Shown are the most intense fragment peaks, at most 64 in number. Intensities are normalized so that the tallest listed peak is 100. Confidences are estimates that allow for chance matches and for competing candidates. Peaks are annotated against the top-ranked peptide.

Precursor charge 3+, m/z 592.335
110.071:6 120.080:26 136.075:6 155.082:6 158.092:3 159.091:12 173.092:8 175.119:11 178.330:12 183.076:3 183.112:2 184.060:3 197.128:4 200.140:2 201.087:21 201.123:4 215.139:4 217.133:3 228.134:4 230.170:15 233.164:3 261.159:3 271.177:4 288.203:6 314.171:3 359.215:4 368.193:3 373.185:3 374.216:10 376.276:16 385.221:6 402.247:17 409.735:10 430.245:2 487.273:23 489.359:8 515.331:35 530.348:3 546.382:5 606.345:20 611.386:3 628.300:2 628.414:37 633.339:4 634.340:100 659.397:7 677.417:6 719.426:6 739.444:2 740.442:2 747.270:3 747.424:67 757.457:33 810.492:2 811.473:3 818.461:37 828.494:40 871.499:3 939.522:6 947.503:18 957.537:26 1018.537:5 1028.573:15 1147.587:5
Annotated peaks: 634.34 is b4+; 747.42 is b5+; 828.49 is y7+; 818.46 is b6+; 628.41 is y5+; 515.33 is y4+; 757.46 is y6+; 120.08 is immonium F; 957.54 is y8+; 487.27 is b3+; 201.09 is internal AE; 606.35 is a4+; 947.50 is b7+; 402.25 is y3+; 1028.57 is y9+; 230.17 is tag ion; 175.12 is y1+; 173.09 is internal AE-CO; 719.43 is a5+; 385.22 is y3-NH3+; 939.52 is y8-H2O+; 288.20 is y2+; 1147.59 is b9+; 1018.54 is b8+; 228.13 is internal LN; 359.22 is b1+; 271.18 is y2-NH3+; 233.16 is internal FL-CO; 811.47 is y7-NH3+; 314.17 is internal LAE; 183.08 is internal AE-H2O; 611.39 is y5-NH3+; 158.09 is y1-NH3+; 261.16 is internal FL; 430.25 is b2+; 739.44 is y6-H2O+; 200.14 is internal LN-CO
ID: [TMT6plex]-EAGFLAEAELLNLR, almost certain, 99%
Modifications: a TMT 6/10/11-plex tag on the N-terminus
Molecular formula: C77[13C]4H132N19[15N]O24
Intensity explained: 81%
Bond coverage: 13 of 13
Peptide ends: one end was not made by the enzyme

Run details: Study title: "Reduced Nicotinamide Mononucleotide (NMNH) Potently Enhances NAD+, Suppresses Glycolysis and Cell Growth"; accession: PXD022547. Sample: Homo sapiens. Recorded for this sample: material: cultured cells. Protease for the digest: trypsin. Fragmentation by HCD; spectra measured on Orbitrap Fusion Lumos.